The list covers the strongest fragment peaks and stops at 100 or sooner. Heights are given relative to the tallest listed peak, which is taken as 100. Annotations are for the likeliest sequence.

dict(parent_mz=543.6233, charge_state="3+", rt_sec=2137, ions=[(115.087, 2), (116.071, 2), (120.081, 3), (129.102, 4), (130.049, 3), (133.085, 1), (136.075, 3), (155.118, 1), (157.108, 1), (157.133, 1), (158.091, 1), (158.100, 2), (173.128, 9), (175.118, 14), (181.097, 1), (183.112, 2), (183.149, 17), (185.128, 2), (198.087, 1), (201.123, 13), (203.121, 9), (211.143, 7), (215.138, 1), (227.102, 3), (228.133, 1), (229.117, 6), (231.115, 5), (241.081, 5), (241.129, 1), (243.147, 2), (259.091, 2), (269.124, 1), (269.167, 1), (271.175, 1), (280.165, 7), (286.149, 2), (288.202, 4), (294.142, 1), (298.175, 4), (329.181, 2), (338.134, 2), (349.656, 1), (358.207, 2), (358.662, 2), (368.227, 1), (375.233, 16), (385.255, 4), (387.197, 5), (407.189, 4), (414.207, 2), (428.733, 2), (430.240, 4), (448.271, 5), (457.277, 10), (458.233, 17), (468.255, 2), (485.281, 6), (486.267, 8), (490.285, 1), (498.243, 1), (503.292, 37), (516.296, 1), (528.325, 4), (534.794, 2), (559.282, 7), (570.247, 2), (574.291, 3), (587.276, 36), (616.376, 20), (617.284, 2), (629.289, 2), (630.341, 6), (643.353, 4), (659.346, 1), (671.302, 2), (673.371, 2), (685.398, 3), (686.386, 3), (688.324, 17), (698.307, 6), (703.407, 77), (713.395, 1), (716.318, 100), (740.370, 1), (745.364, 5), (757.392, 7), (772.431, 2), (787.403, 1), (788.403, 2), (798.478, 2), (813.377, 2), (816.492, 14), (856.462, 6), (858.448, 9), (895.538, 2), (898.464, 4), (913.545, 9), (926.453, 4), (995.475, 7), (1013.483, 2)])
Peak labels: 157.108 [y1-H2O]; 158.091 [y1-NH3]; 173.128 [LS-CO internal]; 175.118 [y1]; 183.112 [LS-H2O internal]; 183.149 [PL-CO internal]; 201.123 [LS internal]; 211.143 [PL internal]; 227.102 [EP internal]; 241.081 [EE-H2O internal]; 243.147 [y4-H2O^2+]; 259.091 [EE internal]; 269.124 [b2-NH3]; 271.175 [y2-NH3]; 280.165 [PLS-H2O internal]; 286.149 [b2]; 288.202 [y2]; 294.142 [b5^2+]; 298.175 [PLS internal]; 329.181 [SIQ internal]; 349.656 [b6-H2O^2+]; 358.207 [y3-NH3]; 358.662 [b6^2+]; 375.233 [y3]; 387.197 [b3]; 407.189 [b7^2+]; 430.240 [a4]; 448.271 [y8-H2O^2+]; 457.277 [y8^2+]; 458.233 [b4]; 485.281 [y4-H2O]; 486.267 [y4-NH3]; 498.243 [b9-H2O^2+]; 503.292 [y4]; 559.282 [a5]; 570.247 [b5-NH3]; 587.276 [b5]; 616.376 [y5]; 685.398 [y6-H2O]; 686.386 [y6-NH3]; 688.324 [a6]; 698.307 [b6-H2O]; 703.407 [y6]; 716.318 [b6]; 798.478 [y7-H2O]; 813.377 [b7]; 816.492 [y7]; 895.538 [y8-H2O]; 898.464 [a8]; 913.545 [y8]; 926.453 [b8]; 995.475 [b9-H2O]; 1013.483 [b9]
ID: RETAEEPLSIQSLR
Estimated confidence: confident, 99%
Molecular formula: C68H117N21O25 | Matched intensity: 81% | Backbone bonds with an ion: 12 of 13 | From protein: BBSome complex member BBS1 (BBS1, Q8NFJ9) | Organism: Homo sapiens | Measured neutral mass: 1627.848 Da | Stretches of unproven order: R1-E2

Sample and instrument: Sampled organism(s): Homo sapiens. How were the ions fragmented? By HCD.